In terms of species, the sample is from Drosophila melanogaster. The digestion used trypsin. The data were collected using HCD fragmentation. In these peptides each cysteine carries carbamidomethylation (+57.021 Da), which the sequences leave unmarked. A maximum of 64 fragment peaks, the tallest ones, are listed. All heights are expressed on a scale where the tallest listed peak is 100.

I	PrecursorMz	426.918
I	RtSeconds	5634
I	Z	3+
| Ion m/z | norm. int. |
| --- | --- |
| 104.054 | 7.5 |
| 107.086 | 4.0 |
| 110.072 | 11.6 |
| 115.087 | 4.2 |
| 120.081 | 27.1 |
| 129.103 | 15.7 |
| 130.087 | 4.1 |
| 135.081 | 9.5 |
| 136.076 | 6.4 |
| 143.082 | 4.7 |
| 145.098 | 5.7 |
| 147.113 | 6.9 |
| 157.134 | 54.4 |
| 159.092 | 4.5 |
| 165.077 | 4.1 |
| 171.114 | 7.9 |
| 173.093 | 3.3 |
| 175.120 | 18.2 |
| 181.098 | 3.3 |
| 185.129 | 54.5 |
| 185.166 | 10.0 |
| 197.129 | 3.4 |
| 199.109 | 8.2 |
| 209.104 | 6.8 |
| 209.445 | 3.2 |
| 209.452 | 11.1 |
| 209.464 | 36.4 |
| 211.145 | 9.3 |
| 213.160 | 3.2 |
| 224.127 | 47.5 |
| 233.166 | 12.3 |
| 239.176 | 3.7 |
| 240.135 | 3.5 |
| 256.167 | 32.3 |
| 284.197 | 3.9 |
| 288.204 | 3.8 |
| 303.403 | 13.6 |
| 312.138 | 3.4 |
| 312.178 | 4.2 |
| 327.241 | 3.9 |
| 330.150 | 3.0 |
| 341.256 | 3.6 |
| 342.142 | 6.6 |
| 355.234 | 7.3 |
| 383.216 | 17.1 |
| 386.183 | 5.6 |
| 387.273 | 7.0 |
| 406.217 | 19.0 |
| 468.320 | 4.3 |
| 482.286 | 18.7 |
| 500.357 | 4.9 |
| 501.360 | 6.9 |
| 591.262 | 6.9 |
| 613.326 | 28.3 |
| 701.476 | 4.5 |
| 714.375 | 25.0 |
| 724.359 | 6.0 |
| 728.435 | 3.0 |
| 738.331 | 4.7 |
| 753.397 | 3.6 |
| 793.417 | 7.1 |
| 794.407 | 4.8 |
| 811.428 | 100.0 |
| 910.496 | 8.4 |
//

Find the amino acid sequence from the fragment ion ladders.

The 3+ precursor ion, m/z 426.918, has neutral mass 1277.732 Da.

With water plus a proton (19.018) as the starting point, the y ladder from the C-terminus reads:
y1 175.120: +156.102 = R
y2 312.178: +137.058 = H
y3 383.216: +71.038 = A
y4 482.286: +99.070 = V
y5 613.326: +131.040 = M
y6 714.375: +101.049 = T
y7 811.428: +97.053 = P
y8 910.496: +99.068 = V
End of the y ladder to MH+: 368.24 = a stretch of undetermined residues

b ions read from the N-terminal end; the starting point is a proton (1.007):
b2 185.129: +184.122 = a gap that may be A + L/I (this step gives no order)
b3 256.167: +71.038 = A
b5 468.320: +212.153 = a gap that may be L/I + V (this step gives no order)

Given the precursor mass, the b ion at 256.167 and the y ion at 910.496 break bonds that are 113.08 apart: L/I

Combined: <184.122>ALVPTMVAHR. These steps give only the mass of each gap. L stands for leucine or isoleucine, which have the same mass.

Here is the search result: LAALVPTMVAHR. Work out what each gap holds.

184.122: LA, 184.121 by calculation
Total: 1277.728 Da calculated, 1277.732 Da from the precursor.

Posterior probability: 0.99
Fragment annotation:
175.12,y1
312.18,y2
383.22,y3
482.29,y4
613.33,y5
714.38,y6
811.43,y7
406.22,y7²⁺
910.50,y8
185.13,b2
256.17,b3
468.32,b5
793.42,y7-H2O
794.41,y7-NH3
157.13,a2
115.09,int(AA-CO)
143.08,int(AA)
171.11,int(VA)
181.10,int(PT-H2O)
185.17,int(LV-CO)
197.13,int(VP)
199.11,int(PT)
209.10,int(AH)
213.16,int(LV)
284.20,int(ALV)
312.14,int(PTM-H2O)
330.15,int(PTM)
355.23,int(AALV)
104.05,Imm-M
110.07,Imm-H